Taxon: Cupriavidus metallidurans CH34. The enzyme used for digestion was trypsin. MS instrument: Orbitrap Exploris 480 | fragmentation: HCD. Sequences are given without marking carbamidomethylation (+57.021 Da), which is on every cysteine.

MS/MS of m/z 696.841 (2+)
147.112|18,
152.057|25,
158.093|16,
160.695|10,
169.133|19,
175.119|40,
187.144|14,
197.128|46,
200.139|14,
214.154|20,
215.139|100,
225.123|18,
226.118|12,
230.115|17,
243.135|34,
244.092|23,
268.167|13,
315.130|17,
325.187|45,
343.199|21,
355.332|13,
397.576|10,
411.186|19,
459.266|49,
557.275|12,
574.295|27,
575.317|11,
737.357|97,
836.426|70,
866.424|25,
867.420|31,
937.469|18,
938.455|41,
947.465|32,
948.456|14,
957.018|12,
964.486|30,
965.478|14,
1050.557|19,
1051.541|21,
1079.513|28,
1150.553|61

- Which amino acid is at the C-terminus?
  Arginine, symbol R.

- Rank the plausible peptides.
  ELADQVYDNVAR (near certain, 99%)

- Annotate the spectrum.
  158.09 y1-NH3 | 175.12 y1 | 215.14 a2 | 225.12 b2-H2O | 243.14 b2 | 244.09 internal DQ | 315.13 internal ADQ | 411.19 b4-H2O | 459.27 y4 | 574.30 y5 | 737.36 y6 | 836.43 y7 | 947.47 y8-NH3 | 964.49 y8 | 1079.51 y9 | 1150.55 y10

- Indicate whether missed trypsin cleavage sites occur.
  Missed cleavages: none.